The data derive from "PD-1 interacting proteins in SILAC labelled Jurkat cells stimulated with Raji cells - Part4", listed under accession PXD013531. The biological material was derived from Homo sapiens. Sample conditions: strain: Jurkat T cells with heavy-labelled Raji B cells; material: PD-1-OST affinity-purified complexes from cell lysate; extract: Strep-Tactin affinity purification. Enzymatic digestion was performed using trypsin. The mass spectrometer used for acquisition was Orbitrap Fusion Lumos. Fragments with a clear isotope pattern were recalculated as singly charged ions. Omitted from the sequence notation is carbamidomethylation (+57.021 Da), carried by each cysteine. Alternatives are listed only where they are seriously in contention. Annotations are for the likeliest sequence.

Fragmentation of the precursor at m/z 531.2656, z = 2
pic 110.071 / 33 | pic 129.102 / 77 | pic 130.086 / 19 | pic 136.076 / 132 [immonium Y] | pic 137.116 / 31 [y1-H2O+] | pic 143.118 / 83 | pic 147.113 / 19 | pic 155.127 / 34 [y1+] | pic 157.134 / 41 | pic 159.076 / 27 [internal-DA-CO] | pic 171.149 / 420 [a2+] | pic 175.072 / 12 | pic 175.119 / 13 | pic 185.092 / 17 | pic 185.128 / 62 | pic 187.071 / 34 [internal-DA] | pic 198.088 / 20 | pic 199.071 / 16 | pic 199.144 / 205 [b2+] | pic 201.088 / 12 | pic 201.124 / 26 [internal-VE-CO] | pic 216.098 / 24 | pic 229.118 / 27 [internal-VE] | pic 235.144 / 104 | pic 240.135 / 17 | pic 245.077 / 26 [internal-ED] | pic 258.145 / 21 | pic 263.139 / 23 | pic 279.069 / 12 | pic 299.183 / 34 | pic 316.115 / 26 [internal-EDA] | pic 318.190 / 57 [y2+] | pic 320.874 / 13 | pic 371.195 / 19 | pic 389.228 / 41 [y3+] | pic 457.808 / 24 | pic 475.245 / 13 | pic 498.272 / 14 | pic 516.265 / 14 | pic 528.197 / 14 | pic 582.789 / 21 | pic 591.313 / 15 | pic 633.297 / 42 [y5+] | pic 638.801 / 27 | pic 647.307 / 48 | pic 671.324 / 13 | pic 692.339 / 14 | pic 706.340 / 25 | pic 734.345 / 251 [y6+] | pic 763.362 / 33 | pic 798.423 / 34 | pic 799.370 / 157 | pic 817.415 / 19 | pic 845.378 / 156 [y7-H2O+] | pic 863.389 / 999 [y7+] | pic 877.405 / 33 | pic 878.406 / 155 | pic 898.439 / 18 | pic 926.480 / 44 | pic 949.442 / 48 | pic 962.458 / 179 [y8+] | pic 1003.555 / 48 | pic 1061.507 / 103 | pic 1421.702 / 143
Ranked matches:
#1 VVETEDAYK[+8.0142] [very high]
Modifications: a heavy SILAC label on K9
Calculated monoisotopic mass: 1060.5168 Da
Error: -0.1 ppm
Bonds covered: 7 of 8
Protein: Ras-related protein Rab-35 (RAB35, Q15286)
Location: 129-137
Organism: Homo sapiens
Observed mass: 1060.517 Da